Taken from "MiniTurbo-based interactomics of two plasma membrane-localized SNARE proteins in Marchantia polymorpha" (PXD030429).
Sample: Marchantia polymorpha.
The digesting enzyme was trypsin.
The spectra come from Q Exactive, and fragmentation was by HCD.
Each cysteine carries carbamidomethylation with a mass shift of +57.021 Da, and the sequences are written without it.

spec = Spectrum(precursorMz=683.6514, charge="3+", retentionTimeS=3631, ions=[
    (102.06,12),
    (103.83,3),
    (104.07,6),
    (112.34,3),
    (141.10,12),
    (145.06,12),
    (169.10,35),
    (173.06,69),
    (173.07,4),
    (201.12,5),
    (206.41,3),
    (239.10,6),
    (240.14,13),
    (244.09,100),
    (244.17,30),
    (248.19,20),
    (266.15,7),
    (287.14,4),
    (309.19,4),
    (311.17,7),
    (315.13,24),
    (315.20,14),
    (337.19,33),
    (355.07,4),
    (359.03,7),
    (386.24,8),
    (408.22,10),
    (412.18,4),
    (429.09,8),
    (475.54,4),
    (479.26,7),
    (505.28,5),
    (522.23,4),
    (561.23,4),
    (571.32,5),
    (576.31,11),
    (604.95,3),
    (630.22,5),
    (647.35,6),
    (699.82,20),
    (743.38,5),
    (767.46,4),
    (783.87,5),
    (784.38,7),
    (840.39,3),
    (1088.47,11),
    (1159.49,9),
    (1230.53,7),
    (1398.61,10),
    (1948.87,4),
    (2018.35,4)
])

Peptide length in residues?
It contains 21 residues.

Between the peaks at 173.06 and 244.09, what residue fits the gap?
The match is alanine (A): gap 71.03, residue mass 71.04.

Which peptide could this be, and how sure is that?
[Carbamyl]-EAAPAPAPAAADDDEEVAAPK
Certainty: 90%
Lower-ranked matches: none found

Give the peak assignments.
m/z 244.17: y2
m/z 315.20: y3
m/z 386.24: y4
m/z 743.38: y7
m/z 1088.47: y10
m/z 1159.49: y11
m/z 1230.53: y12
m/z 1398.61: y14
m/z 699.82: y14^2
m/z 783.87: y16^2
m/z 173.06: b1
m/z 244.09: b2
m/z 315.13: b3
m/z 412.18: b4
m/z 145.06: a1
m/z 287.14: a3
m/z 141.10: int. AP-CO
m/z 169.10: int. AP
m/z 240.14: int. AAP
m/z 266.15: int. PAP
m/z 311.17: int. AAPA
m/z 337.19: int. APAP
m/z 408.22: int. PAPAA
m/z 479.26: int. PAPAAA
m/z 505.28: int. PAPAPA
m/z 102.06: immonium E
m/z 784.38: y16^2+i